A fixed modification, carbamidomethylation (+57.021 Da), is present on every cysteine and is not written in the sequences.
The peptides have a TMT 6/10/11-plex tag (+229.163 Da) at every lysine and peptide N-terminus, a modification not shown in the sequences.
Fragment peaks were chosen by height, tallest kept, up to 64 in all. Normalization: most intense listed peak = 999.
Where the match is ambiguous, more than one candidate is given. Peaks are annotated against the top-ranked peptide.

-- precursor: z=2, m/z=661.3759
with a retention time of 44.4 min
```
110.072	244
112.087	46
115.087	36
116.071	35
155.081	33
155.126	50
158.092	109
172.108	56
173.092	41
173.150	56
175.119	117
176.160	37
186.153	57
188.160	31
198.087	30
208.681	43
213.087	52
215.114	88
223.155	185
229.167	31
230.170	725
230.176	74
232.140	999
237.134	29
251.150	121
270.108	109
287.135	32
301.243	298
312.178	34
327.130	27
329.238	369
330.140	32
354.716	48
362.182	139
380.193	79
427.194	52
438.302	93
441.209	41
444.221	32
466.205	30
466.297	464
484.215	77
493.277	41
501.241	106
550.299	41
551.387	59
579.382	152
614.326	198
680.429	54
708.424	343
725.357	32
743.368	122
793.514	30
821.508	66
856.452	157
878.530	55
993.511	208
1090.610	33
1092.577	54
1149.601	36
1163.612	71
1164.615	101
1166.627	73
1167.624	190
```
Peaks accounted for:
- y1, 175.119
- y2, 232.140
- y4, 444.221
- y5, 501.241
- y6, 614.326
- y7, 743.368
- y8, 856.452
- y9, 993.511
- b1, 329.238
- b2, 466.297
- b3, 579.382
- b4, 708.424
- b5, 821.508
- b6, 878.530
- b8, 1090.610
- y1-NH3, 158.092
- y2-NH3, 215.114
- y3-NH3, 330.140
- y4-NH3, 427.194
- y5-NH3, 484.215
- y7-H2O, 725.357
- a1, 301.243
- a2, 438.302
- a3, 551.387
- a4, 680.429
- a5, 793.514
- internal GP, 155.081
- internal PD, 213.087
- internal HI-CO, 223.155
- internal HI, 251.150
- internal GPD, 270.108
- internal GPDG, 327.130
- internal HIE-H2O, 362.182
- internal HIE, 380.193
- internal HIEI, 493.277
- imm(H), 110.072
- imm(R-NH3), 112.087
- tag ion, 230.170
Candidate peptides: {"VHIEIGPDGR": "99%"}
Modified residues: only the fixed ones
Molecular formula: C55[13C]4H97N16[15N]O17
Intensity explained: 82%
Observed mass: 1320.737 Da
Residues the ladder does not order: P7-D8

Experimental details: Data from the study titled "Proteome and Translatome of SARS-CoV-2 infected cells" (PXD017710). Sample: Homo sapiens. Recorded for this sample: run type: fraction series; material: cells; fraction: 3. Digestion protease: trypsin. Note that the data were acquired on Q Exactive HF with HCD fragmentation.